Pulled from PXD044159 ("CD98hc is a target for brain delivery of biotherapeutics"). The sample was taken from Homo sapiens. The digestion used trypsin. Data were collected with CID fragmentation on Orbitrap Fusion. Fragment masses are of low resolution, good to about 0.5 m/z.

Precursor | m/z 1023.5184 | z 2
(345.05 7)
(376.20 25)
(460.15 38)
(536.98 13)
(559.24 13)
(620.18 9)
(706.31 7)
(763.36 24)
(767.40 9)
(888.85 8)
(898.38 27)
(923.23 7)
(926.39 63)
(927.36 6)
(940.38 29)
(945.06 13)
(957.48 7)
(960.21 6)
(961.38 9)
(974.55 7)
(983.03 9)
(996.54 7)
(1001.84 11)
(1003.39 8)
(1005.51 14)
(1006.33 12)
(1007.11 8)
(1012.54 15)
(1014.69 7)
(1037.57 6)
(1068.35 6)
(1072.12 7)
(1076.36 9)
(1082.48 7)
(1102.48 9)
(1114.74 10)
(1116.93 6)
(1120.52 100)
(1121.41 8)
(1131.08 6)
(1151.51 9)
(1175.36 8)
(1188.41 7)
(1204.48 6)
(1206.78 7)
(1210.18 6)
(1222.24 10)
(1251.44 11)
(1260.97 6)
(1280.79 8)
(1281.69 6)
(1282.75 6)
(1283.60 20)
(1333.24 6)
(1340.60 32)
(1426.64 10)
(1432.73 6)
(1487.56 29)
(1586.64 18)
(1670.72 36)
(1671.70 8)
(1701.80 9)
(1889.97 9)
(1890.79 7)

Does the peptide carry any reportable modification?
Yes: a TMT 6/10/11-plex tag on the N-terminus and a TMT 6/10/11-plex tag on K13.

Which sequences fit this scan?
[+229.1629]-DDVFGYPQQFEDK[+229.1629] [0.99]

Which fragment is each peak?
b(1) at 345.05, y(1) at 376.20, b(2) at 460.15, b(3) at 559.24, y(3) at 620.18, b(4) at 706.31, b(5) at 763.36, y(4) at 767.40, a(6) at 898.38, b(6) at 926.39, b(6) isotope at 927.36, y(6)-H2O or b(7)-H2O at 1005.51, precursor-H2O++ at 1014.69, y(7)-H2O at 1102.48, y(7) at 1120.52, y(7) isotope at 1121.41, b(8) at 1151.51, y(8) at 1283.60, y(9) at 1340.60, b(10) at 1426.64, y(10) at 1487.56, y(11) at 1586.64, b(12) at 1670.72, b(12) isotope at 1671.70, y(12) at 1701.80

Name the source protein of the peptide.
Ubiquitin carboxyl-terminal hydrolase 9X (USP9X, Q93008), residues 1615 to 1627.

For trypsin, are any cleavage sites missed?
Zero missed sites.